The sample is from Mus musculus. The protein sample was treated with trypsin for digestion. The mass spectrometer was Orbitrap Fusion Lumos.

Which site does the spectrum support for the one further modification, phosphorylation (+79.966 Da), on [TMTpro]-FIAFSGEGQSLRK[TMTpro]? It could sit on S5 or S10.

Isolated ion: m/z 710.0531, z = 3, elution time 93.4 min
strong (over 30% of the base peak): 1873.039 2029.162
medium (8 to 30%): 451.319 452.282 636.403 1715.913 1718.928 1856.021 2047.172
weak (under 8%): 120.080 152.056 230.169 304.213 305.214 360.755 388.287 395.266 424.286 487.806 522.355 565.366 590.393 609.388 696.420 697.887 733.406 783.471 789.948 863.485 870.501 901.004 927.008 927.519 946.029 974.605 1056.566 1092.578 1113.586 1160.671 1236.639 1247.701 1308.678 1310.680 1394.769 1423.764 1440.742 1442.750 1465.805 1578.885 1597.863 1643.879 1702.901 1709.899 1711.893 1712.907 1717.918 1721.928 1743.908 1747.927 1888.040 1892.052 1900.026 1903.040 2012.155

S10 bears the modification, and the peptide is [TMTpro]-FIAFSGEGQS[Phospho]LRK[TMTpro]. The ion evidence from b_5 at 870.501, b_6 at 927.519 and b_7 at 1056.566 matches a modified S10 and not a modification on S5.

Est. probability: 99%
Annotation:
mz,ion
120.08,immonium F
304.21,y_2^2+
305.21,intact tag
360.76,y_3^2+
395.27,y_4-H3PO4^2+
424.29,a_1
451.32,y_1
452.28,b_1
487.81,y_6-H3PO4^2+
565.37,b_2
590.39,y_2-NH3
636.40,b_3
697.89,y_10-H3PO4^2+
733.41,y_11-H3PO4^2+
783.47,b_4
789.95,y_12-H3PO4^2+
870.50,b_5
927.52,b_6
974.61,y_6-H3PO4
1056.57,b_7
1113.59,b_8
1160.67,y_8-H3PO4
1247.70,y_9-H3PO4
1394.77,y_10-H3PO4
1465.81,y_11-H3PO4
1578.89,y_12-H3PO4